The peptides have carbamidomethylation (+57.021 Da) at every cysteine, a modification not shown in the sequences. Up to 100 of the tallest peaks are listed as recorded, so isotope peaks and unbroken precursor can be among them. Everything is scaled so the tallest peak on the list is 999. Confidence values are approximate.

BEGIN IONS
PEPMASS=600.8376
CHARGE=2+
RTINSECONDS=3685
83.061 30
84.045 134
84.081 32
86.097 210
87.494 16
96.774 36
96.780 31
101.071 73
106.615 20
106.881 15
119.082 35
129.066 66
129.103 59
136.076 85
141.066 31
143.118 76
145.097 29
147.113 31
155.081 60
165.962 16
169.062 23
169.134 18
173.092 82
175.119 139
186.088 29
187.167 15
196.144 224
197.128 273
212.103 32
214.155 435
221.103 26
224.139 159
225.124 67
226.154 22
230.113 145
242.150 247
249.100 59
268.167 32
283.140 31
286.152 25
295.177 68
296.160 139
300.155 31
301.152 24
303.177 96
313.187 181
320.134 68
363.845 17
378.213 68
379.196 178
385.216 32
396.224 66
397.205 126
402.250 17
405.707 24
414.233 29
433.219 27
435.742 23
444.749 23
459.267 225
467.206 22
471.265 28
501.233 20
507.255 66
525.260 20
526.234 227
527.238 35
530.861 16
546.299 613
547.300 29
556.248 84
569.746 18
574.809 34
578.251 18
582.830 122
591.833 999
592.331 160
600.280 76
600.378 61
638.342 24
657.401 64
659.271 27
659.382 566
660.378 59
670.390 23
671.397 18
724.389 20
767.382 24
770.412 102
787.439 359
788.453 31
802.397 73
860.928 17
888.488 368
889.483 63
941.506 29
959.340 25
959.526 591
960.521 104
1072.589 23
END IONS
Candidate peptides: {"QLATQLSGVQR": "near certain"}
Bond coverage: 9 of 10
From protein: Enterobactin synthase component F (entF, Q8XBV9)
Residues: 238-248
Measured neutral mass: 1199.661 Da
Order not fixed by the main ion series: Q1-L2
Explained peaks: imm Q-NH3 = 84.045 | imm L/I = 86.097 | a1 = 101.071 | AT-CO internal = 145.097 | AT-H2O internal = 155.081 | AT internal = 173.092 | y1 = 175.119 | TQ-H2O internal = 212.103 | a2 = 214.155 | b2-H2O = 224.139 | b2-NH3 = 225.124 | TQ internal = 230.113 | b2 = 242.150 | ATQ-H2O internal = 283.140 | y2-NH3 = 286.152 | b3-H2O = 295.177 | b3-NH3 = 296.160 | ATQ internal = 301.152 | y2 = 303.177 | b3 = 313.187 | y3-NH3 = 385.216 | b4-H2O = 396.224 | b4-NH3 = 397.205 | y3 = 402.250 | b4 = 414.233 | y8-H2O²⁺ = 435.742 | y8²⁺ = 444.749 | y4 = 459.267 | y9-H2O²⁺ = 471.265 | y5 = 546.299 | y5 13C = 547.300 | p-H2O²⁺ = 591.833 | p-H2O²⁺ 13C = 592.331 | y6 = 659.382 | y7-NH3 = 770.412 | y7 = 787.439 | y8 = 888.488 | y8 13C = 889.483 | y9-H2O = 941.506 | y9 = 959.526 | y9 13C = 960.521

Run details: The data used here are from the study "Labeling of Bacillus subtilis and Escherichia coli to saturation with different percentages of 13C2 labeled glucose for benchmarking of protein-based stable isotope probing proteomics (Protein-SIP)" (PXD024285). The study's record names Escherichia coli and Bacillus subtilis subsp. subtilis 6051-HGW. Recorded for this sample: strain: K12; material: cells; medium: M9 minimal medium with glucose; treatment: glucose-2-13C labeling; dose: 0% 13C2 glucose (natural abundance). Proteolytic enzyme: trypsin. Mass spectrometer Q Exactive Plus, fragmentation HCD.